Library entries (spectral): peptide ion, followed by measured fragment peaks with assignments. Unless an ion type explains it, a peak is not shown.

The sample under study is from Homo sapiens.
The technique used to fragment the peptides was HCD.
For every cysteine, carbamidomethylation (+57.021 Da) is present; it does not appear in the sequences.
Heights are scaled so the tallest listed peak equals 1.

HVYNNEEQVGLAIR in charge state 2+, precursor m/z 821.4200
136.075 [0.13] = immonium Y
175.118 [0.19] = y1
209.139 [0.82] = a2
237.134 [0.70] = b2
288.201 [0.05] = y2
359.237 [0.08] = y3
382.184 [0.24] = b3-H2O
400.196 [0.08] = b3
529.344 [0.16] = y5
628.412 [0.08] = y6
756.470 [0.07] = y7
757.325 [0.05] = b6
812.903 [0.34] = parent-NH3^2
885.510 [0.11] = y8
1014.561 [0.05] = y9
1113.494 [0.05] = b9
1128.593 [0.09] = y10
1242.643 [0.21] = y11
1388.673 [0.06] = y12-NH3
1389.672 [0.06] = y12-NH3+i
1405.702 [1.00] = y12
1504.765 [0.10] = y13
Confidence: 0.99

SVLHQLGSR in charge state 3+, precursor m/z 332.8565
110.071 [0.27] = immonium H
158.092 [0.03] = y1-NH3
159.113 [1.00] = a2
175.119 [0.08] = y1
187.108 [0.09] = b2
223.155 [0.13] = internal LH-CO
251.150 [0.47] = internal LH
266.124 [0.05] = internal HQ
302.146 [0.03] = y3-NH3
319.172 [0.18] = y3
349.190 [0.61] = y6^2
379.208 [0.10] = internal LHQ
397.219 [0.07] = y7-NH3^2
405.732 [0.19] = y7^2
432.256 [0.27] = y4
542.304 [0.10] = y5-H2O
543.290 [0.15] = y5-NH3
560.314 [0.74] = y5
697.373 [0.08] = y6
Confidence: 0.99

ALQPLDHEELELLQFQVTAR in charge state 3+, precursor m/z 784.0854
120.081 [0.24] = immonium F
157.134 [0.30] = a2
175.119 [0.11] = y1
185.128 [0.12] = b2
228.135 [0.06] = internal QV
242.150 [0.11] = internal LQ
246.156 [0.12] = y2
276.135 [0.06] = internal QF
313.187 [0.08] = b3
347.205 [0.55] = y3
446.276 [0.40] = y4
556.320 [0.06] = y5-H2O
574.332 [0.51] = y5
721.403 [1.00] = y6
849.458 [0.83] = y7
962.545 [0.07] = y8
Confidence: 0.99

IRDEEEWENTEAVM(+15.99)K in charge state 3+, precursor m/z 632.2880
129.103 [0.05] = y1-H2O
147.113 [0.07] = y1
159.092 [0.76] = immonium W
216.099 [0.05] = internal NT
230.151 [0.07] = y2-CH4SO
294.148 [0.23] = y2
316.131 [0.07] = internal EW
393.218 [0.10] = y3
464.254 [0.30] = y4
593.299 [0.33] = y5
643.311 [0.32] = b5
694.350 [0.27] = y6
772.349 [1.00] = b6
790.383 [0.24] = y7-H2O
791.369 [0.24] = y7-NH3
808.387 [0.44] = y7
919.429 [0.07] = y8-H2O
937.438 [0.06] = y8
958.429 [0.37] = b7
1087.473 [0.22] = b8
1201.517 [0.07] = b9
Confidence: 0.99